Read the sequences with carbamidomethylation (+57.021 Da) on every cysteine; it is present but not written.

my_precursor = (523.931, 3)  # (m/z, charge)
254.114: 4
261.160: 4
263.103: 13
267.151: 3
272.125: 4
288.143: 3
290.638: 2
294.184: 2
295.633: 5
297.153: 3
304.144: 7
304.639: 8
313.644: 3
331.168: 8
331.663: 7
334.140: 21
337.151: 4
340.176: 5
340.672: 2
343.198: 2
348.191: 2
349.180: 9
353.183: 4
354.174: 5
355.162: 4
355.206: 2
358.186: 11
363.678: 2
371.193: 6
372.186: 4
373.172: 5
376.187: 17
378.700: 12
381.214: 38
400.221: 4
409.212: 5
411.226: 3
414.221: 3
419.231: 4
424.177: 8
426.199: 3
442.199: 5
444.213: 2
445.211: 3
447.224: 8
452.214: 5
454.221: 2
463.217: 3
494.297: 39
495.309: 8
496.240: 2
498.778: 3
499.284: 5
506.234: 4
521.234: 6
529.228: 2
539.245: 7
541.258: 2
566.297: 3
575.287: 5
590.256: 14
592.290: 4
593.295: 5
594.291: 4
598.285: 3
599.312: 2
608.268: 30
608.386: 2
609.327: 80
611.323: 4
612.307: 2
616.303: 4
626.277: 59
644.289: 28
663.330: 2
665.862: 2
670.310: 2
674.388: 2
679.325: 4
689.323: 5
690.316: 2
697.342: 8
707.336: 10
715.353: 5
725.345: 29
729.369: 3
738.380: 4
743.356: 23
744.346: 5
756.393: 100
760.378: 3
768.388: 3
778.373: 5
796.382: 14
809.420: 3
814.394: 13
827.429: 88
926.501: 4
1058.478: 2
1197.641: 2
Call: EDKPSSVAFDLFSK
Probability correct: 0.99
Runners-up: none close
Mods: none | Elemental formula: C71H108N16O24 | Share of listed intensity explained: 68% | Backbone bonds with an ion: 7 of 13 | Neutral mass: 1568.771 Da
Labelled peaks: y3 = 381.214; y4 = 494.297; y5 = 609.327; y6 = 756.393; y6 2+ = 378.700; y7 = 827.429; y7 2+ = 414.221; y8 = 926.501; y11 2+ = 599.312; b3 = 373.172; b6 = 644.289; b7 = 743.356; b7 2+ = 372.186; b8 = 814.394; y6-H2O = 738.380; y7-H2O = 809.420; b3-H2O = 355.162; b4-H2O = 452.214; b5-H2O = 539.245; b6-H2O = 626.277; b6-H2O 2+ = 313.644; b7-H2O = 725.345; b8-H2O = 796.382; b10-H2O = 1058.478; int. PSS-H2O = 254.114; int. LF = 261.160; int. FD = 263.103; int. PSS = 272.125; int. AFD = 334.140; int. LFS = 348.191; int. PSSV = 371.193; int. FDL = 376.187; int. KPSS = 400.221; int. AFDL = 447.224; int. DLFS = 463.217

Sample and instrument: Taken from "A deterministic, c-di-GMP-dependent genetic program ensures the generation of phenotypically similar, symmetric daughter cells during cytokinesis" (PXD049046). Source organism: Myxococcus xanthus. Sample details: material: cells; treatment: biotin 100 µM and cephalexin 35 µg/ml; time: 4 h; medium: 1% CTT liquid medium; extract: streptavidin enrichment of biotinylated proteins, on-bead tryptic digest. The sample was digested using trypsin. The instrument was Orbitrap Exploris 480, and the fragmentation method was HCD.